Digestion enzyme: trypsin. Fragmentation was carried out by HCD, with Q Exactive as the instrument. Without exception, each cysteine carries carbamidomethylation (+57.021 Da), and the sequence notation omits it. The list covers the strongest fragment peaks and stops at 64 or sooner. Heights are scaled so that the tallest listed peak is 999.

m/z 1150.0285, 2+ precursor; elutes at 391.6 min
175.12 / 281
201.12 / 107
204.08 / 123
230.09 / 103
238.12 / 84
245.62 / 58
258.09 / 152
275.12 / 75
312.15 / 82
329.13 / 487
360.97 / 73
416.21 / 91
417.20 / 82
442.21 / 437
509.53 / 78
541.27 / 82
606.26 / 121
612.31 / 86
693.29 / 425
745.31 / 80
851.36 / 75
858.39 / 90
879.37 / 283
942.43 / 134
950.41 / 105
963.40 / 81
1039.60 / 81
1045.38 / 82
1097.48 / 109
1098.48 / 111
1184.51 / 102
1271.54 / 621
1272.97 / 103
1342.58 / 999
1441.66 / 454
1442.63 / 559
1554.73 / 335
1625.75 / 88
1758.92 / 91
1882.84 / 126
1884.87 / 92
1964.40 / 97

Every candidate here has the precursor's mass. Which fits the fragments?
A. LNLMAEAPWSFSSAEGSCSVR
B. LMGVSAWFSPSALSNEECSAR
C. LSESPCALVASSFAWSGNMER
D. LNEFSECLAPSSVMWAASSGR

C
Matched ions (b and y): 1 for A, 1 for B, 17 for C and 1 for D.

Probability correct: 99%
Peak labels: 175.12 [y1], 201.12 [b2], 230.09 [int PC-CO], 258.09 [int PC], 312.15 [b3-H2O], 329.13 [int PCA], 417.20 [b4], 442.21 [int PCAL], 541.27 [int PCALV], 606.26 [y5], 612.31 [int PCALVA], 693.29 [y6], 745.31 [b7], 858.39 [b8], 879.37 [y7], 950.41 [y8], 1097.48 [y9], 1098.48 [y9 isotope], 1184.51 [y10], 1271.54 [y11], 1342.58 [y12], 1441.66 [y13], 1554.73 [y14], 1625.75 [y15], 1882.84 [y17]